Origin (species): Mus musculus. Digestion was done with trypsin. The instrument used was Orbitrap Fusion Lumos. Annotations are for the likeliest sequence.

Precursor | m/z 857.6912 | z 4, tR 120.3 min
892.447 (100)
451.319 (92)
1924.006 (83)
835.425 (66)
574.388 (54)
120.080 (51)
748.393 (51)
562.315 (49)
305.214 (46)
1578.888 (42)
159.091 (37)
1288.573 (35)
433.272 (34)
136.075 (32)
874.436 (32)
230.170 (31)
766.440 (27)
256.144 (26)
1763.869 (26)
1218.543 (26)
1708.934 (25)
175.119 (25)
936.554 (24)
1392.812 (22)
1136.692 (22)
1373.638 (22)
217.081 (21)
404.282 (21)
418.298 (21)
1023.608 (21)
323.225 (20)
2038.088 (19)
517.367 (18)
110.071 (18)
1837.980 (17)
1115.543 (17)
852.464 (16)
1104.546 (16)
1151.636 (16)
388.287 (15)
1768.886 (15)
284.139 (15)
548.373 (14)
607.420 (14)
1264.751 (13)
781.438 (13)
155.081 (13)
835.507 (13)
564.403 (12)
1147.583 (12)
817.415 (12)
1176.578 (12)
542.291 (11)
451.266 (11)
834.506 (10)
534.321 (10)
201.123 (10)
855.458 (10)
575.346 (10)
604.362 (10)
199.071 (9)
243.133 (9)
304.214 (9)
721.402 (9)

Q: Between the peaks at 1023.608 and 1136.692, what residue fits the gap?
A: The spacing comes out at 113.084. That corresponds to leucine or isoleucine (L/I), residue mass 113.084.

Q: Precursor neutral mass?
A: Computed: 3426.736 Da. Method: (m/z − 1.00728) × 4.

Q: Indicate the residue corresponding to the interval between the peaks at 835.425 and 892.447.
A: The interval measures 57.022 and matches glycine (G), residue mass 57.021.

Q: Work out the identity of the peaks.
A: 451.319 y1+ +K(tmtpro), 607.420 y2+ +R, 304.214 y2++, 1023.608 y6+, 1136.692 y7+ +L, 1264.751 y8+ +Q, 1392.812 y9+ +Q, 1578.888 y10+ +W, 1924.006 y13+ +SEE, 433.272 b1+ +(tmtpro)-Q, 562.315 b2+ +E, 748.393 b3+ +W, 835.425 b4+ +S, 892.447 b5+ +G, 781.438 y10-NH3++, 817.415 b4-H2O+, 874.436 b5-H2O+, 1373.638 b9-H2O+, 534.321 a2+, 155.081 internal GP, 199.071 internal SE-H2O, 201.123 internal IS, 217.081 internal SE, 243.133 internal EI, 256.144 internal PW-CO, 284.139 internal PW, 159.091 immonium W, 305.214 cleaved tag

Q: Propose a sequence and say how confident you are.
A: (tmtpro)-QEWSGPWSEISEEWQQLTVTDRK(tmtpro)
Chance of being right: 99%

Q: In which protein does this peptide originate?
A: Calpain-6 (Capn6, O35646), residues 289 to 311.

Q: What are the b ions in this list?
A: b1, b2, b3, b4 and b5.

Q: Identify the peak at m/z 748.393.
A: The peak at m/z 748.393 is assigned to b3+, which represents the first 3 residues (QEW), charge 1+.